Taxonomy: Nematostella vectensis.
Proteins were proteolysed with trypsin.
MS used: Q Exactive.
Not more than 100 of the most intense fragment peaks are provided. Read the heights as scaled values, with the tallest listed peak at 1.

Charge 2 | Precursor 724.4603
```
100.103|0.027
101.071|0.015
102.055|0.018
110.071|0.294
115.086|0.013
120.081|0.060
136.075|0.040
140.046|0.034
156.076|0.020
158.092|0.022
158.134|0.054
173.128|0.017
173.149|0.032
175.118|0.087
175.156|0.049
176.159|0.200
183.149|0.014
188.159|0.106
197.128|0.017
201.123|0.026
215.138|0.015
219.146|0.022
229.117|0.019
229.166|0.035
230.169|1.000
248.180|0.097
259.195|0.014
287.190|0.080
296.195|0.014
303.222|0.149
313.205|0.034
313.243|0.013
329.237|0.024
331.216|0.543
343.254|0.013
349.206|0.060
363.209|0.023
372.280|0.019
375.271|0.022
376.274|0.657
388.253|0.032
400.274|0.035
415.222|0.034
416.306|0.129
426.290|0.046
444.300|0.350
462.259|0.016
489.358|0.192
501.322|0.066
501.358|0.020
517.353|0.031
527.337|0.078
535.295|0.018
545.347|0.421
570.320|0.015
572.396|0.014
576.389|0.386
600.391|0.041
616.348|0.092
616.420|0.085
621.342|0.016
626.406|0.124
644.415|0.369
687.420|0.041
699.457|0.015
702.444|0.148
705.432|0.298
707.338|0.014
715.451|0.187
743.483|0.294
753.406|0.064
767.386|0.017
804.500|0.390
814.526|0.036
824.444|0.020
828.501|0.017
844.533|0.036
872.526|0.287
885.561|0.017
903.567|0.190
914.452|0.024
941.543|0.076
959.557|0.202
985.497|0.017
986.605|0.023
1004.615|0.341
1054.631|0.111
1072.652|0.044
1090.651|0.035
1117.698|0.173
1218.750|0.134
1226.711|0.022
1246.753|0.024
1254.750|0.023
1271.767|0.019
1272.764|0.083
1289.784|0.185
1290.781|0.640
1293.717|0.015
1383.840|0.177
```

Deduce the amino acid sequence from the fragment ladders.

The precursor has m/z 724.4603 and charge 2+, which gives a neutral mass of 1446.906 Da.

y ladder (C-terminus first), start = water + proton (19.018):
y1 376.274: +357.256 = K(+229.16)
y2 489.358: +113.084 = L/I
y3 576.389: +87.031 = S
y4 705.432: +129.043 = E
y5 804.500: +99.068 = V
y6 903.567: +99.067 = V
y7 1004.615: +101.048 = T
y8 1117.698: +113.083 = L/I
Final y -> MH+: 330.22 = T with the terminal +229.16

Stepping through the b ions from the N-terminus, beginning from a proton (1.007):
b1 331.216: +330.209 = T with the terminal +229.16
b2 444.300: +113.084 = L/I
b3 545.347: +101.047 = T
b4 644.415: +99.068 = V
b5 743.483: +99.068 = V
b6 872.526: +129.043 = E
b7 959.557: +87.031 = S
Whole peptide (MH+, less water) minus the last b ion: 470.35 = a gap that fits K(+229.16) + L/I (order open)

The matched peptide reads [TMT6plex]-TITVVESIK[TMT6plex] and has a calculated mass of 1446.906 Da. Caveat: nothing in these steps tells L from I.

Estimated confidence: high, 99%
Ions assigned: y1 (376.274), y2 (489.358), y3 (576.389), y4 (705.432), y5 (804.500), y6 (903.567), y7 (1004.615), y8 (1117.698), b1 (331.216), b2 (444.300), b3 (545.347), b4 (644.415), b5 (743.483), b6 (872.526), b7 (959.557), y4-H2O (687.420), y6-H2O (885.561), y7-H2O (986.605), b2-H2O (426.290), b3-H2O (527.337), b4-H2O (626.406), b7-H2O (941.543), b8-H2O (1054.631), a1 (303.222), a2 (416.306), a3 (517.353), a4 (616.420), a6 (844.533), p-H2O++ (715.451), int TV-CO (173.128), int IT-H2O (197.128), int TV (201.123), int IT (215.138), int VE (229.117), E immonium (102.055), tag ion (230.169)